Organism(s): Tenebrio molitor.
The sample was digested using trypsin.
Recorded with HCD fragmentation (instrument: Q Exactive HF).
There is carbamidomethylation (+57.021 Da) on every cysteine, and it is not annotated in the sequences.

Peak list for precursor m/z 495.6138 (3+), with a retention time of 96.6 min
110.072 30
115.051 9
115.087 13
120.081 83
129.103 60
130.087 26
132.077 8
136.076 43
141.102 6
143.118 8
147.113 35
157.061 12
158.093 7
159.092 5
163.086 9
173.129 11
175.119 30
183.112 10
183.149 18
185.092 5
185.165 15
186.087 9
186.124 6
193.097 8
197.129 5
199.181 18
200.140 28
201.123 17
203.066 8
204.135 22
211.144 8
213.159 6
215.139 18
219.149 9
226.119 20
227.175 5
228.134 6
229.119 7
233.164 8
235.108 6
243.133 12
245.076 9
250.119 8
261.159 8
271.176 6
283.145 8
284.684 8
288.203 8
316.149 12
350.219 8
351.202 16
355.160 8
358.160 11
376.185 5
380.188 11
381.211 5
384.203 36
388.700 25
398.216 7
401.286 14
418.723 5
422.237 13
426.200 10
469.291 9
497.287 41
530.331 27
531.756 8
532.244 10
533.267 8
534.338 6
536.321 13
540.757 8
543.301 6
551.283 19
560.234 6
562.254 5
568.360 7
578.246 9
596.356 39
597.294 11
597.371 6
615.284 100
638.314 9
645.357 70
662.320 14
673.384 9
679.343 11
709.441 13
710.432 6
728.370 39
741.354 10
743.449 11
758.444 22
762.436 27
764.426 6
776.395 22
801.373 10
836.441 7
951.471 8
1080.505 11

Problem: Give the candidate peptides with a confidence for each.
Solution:
* VFHLVIPQEAFGK (prob. 0.99)

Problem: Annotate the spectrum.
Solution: immonium H = 110.072, immonium F = 120.081, y1-H2O = 129.103, y1-NH3 = 130.087, y1 = 147.113, y2-H2O = 186.124, y2 = 204.135, a2 = 219.149, internal HLV = 350.219, y3 = 351.202, internal PQE = 355.160, y7-NH3^2 = 380.188, b3 = 384.203, y7^2 = 388.700, internal FHL = 398.216, y4 = 422.237, internal PQEA = 426.200, a4 = 469.291, b4 = 497.287, y5-H2O = 533.267, y5 = 551.283, a5 = 568.360, b5 = 596.356, y6-NH3 = 662.320, y6 = 679.343, b6 = 709.441, y7 = 776.395

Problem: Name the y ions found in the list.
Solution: y1, y2, y3, y4, y5, y6 and y7.